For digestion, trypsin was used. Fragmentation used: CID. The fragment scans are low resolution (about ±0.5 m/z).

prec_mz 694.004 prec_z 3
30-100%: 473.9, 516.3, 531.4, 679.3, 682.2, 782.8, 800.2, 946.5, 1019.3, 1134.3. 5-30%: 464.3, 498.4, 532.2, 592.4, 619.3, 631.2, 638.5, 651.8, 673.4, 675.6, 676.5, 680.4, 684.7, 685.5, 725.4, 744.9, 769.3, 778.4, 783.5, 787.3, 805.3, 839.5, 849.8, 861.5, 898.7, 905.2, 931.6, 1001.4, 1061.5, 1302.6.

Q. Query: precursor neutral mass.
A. 2078.990 Da. Working: subtract the proton mass 1.00728 from the m/z, then multiply by 3.

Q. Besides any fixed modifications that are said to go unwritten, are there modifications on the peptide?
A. Nope.

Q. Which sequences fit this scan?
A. GTIMLDSSTIDPAVSQDMAK, 0.99

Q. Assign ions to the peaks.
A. 679.3 is y6; 473.9 is y9++; 682.2 is y13++; 800.2 is b16-H2O++; 531.4 is y10++; 782.8 is y15++; 946.5 is y9; 516.3 is b5; 778.4 is y7; 905.2 is y17++; 1061.5 is y10; 725.4 is y14++; 638.5 is y12++; 839.5 is y16++; 651.8 is b13++; 680.4 is y6 M+1; 631.2 is b6; 805.3 is b8; 744.9 is b15++; 464.3 is y4; 498.4 is b5-H2O; 592.4 is y5; 787.3 is b8-H2O; 1302.6 is b13

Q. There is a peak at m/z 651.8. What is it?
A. m/z 651.8, ion b13++, the first 13 residues (GTIMLDSSTIDPA), charge 2+.

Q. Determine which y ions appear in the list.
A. y4, y5, y6, y7, y9, y10, y12, y13, y14, y15, y16 and y17.

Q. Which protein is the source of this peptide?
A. 3-hydroxyisobutyrate dehydrogenase (CGI_10016672, K1PR93), residues 188 to 207; the same sequence is also encoded elsewhere (other genes: 1).